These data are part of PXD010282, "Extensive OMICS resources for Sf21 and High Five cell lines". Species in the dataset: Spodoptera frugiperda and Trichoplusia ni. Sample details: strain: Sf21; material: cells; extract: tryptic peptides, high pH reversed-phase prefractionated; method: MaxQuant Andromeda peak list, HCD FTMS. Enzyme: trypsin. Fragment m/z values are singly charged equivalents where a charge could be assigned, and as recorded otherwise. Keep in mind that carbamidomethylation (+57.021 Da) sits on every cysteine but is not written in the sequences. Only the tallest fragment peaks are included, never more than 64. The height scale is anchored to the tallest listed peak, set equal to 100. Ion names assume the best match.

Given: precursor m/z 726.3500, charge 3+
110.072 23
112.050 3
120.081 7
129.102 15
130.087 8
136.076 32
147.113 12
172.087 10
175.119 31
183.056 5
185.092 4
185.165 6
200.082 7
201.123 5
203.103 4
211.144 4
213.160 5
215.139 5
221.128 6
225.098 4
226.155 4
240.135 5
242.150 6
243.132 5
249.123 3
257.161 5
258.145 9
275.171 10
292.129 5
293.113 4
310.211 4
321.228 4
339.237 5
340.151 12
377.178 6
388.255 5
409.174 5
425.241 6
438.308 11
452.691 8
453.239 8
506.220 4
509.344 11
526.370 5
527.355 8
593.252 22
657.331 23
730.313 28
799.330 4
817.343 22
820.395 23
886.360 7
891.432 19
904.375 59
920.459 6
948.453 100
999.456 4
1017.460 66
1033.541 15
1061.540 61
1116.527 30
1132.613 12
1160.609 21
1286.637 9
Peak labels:
| m/z | ion |
|---|---|
| 110.072 | H immonium |
| 136.076 | Y immonium |
| 175.119 | y1 |
| 185.165 | int. LV-CO |
| 201.123 | int. LS |
| 213.160 | int. LV |
| 225.098 | int. SH |
| 242.150 | int. AGL |
| 292.129 | int. QY |
| 377.178 | y3 |
| 409.174 | y7++ |
| 452.691 | y8++ |
| 506.220 | y4 |
| 593.252 | y5 |
| 657.331 | b6 |
| 730.313 | y6 |
| 799.330 | y7-H2O |
| 817.343 | y7 |
| 820.395 | b7 |
| 886.360 | y8-H2O |
| 891.432 | b8 |
| 904.375 | y8 |
| 920.459 | a9 |
| 948.453 | b9 |
| 999.456 | y9-H2O |
| 1017.460 | y9 |
| 1033.541 | a10 |
| 1061.540 | b10 |
| 1116.527 | y10 |
| 1132.613 | a11 |
| 1160.609 | b11 |
| 1286.637 | y12 |
Likeliest peptide: RPTSSQYAGLVLSSHSESDR - 90%
Modified residues: none; Monoisotopic mass: 2176.0509 Da; Precursor error: -10.4 ppm; Intensity explained: 76%; Neutral mass: 2176.028 Da